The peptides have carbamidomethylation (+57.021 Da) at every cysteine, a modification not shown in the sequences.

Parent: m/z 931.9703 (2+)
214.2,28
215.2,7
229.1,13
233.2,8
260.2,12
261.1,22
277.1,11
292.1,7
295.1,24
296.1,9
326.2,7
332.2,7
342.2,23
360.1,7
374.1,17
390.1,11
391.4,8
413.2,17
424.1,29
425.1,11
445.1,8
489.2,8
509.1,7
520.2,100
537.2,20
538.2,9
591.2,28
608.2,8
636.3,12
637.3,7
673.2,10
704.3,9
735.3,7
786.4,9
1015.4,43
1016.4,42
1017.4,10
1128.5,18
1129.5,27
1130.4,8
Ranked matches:
1. FM[Oxidation]ELVVLPNISNEADR: 90%
Mods: oxidation on M2
Theoretical neutral mass: 1861.9244 Da
Precursor error: +0.9 ppm
Explained intensity: 34%
Bonds covered: 6 of 15
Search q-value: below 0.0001
Protein's organism: Bacillus subtilis
Order taken from the database: F1-M2, P8-R16
Matched peaks:
277.1 → b2-H2O
295.1 → b2
424.1 → b3
425.1 → b3+i
509.1 → a4
537.2 → b4
538.2 → b4+i
608.2 → a5
636.3 → b5
637.3 → b5+i
673.2 → y6-H2O
735.3 → b6
786.4 → y7-H2O
1015.4 → y9
1128.5 → y10

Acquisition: Sample: Bacillus subtilis subsp. subtilis NCIB 3610 = ATCC 6051 = DSM 10. Sample conditions: strain: NCIB 3610; material: pellicle biofilm cells; time: 32 h. Protease: trypsin. Fragmentation used: HCD. MS2 resolution: low (0.5 m/z tolerance).